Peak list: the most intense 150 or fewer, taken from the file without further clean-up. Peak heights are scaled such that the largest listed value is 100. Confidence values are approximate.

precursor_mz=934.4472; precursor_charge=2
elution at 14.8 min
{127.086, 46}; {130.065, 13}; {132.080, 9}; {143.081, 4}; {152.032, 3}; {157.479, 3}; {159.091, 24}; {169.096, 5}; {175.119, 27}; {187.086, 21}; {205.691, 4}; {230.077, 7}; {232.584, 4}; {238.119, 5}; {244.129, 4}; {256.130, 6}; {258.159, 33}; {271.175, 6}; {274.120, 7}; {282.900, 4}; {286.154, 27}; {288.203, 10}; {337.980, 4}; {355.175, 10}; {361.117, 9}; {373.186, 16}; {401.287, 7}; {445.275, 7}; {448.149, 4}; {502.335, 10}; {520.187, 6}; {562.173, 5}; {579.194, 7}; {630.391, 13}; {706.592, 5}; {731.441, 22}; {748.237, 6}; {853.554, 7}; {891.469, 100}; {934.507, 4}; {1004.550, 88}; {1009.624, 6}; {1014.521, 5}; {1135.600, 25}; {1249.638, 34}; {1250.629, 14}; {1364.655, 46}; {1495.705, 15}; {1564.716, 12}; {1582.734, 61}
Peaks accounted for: 175.12 y1 +R | 288.20 y2 +L | 401.29 y3 +L | 502.34 y4 +T | 630.39 y5 +Q | 731.44 y6 +T | 891.47 y7 +C(cam) | 1004.55 y8 +I | 1135.60 y9 +M | 1249.64 y10 +N | 1364.66 y11 +D | 1495.71 y12 +M | 1582.73 y13 +S | 286.15 b2 +VW | 373.19 b3 +S | 271.18 y2-17 | 1564.72 y13-18 | 355.18 b3-18 | 258.16 a2 | 230.08 int DN | 274.12 int WS | 361.12 int MDN | 448.15 int SMDN | 520.19 int WSMD | 159.09 W immonium
Proposed sequence: VWSMDNMIC(cam)TQTLLR (prob. 0.99)
Chemical formula: C79H130N22O24S3
Monoisotopic mass: 1866.8790 Da
Precursor mass error: +0.4 ppm
Share of listed intensity explained: 75%
Backbone bonds with an ion: 13 of 14
Residues whose order the peaks leave open: V1-W2

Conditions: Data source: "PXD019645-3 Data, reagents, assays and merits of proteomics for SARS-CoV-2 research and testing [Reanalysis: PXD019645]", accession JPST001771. Sample conditions: material: cells. The proteins underwent trypsin digestion. The data come from Orbitrap Fusion Lumos.